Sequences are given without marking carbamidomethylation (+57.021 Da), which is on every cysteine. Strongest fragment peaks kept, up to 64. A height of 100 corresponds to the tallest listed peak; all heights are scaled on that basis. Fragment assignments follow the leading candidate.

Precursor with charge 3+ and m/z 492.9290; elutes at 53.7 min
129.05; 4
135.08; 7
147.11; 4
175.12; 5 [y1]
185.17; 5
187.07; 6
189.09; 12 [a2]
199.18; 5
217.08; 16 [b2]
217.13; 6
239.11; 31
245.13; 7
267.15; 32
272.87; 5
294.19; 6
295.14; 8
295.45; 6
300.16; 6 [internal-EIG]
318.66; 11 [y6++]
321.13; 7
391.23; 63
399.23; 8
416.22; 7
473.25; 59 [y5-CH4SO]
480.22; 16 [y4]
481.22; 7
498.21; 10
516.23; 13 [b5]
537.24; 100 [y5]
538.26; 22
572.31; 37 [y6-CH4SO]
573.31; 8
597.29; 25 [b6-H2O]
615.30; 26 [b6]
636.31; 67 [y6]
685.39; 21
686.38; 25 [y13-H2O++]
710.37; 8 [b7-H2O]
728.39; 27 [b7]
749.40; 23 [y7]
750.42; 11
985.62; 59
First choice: SEIGEVLLVGGM[Oxidation]TR
Certainty: very high
Modifications: oxidation on M12
Formula: C62H109N17O22S
Bond coverage: 8 of 13
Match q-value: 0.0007
Protein match: Heat shock 70 kDa protein cognate 5 (Hsc70-5, P29845)
Protein positions: 378-391
Measured neutral mass: 1475.765 Da

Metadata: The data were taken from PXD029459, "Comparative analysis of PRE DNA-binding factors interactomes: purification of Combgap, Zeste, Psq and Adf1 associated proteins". Organism of origin: Drosophila melanogaster. Experimental condition: strain: S2 cells; material: nuclear extract; extract: immunoprecipitation eluate. Peptides were produced with trypsin as the protease. Run on Orbitrap Fusion Lumos.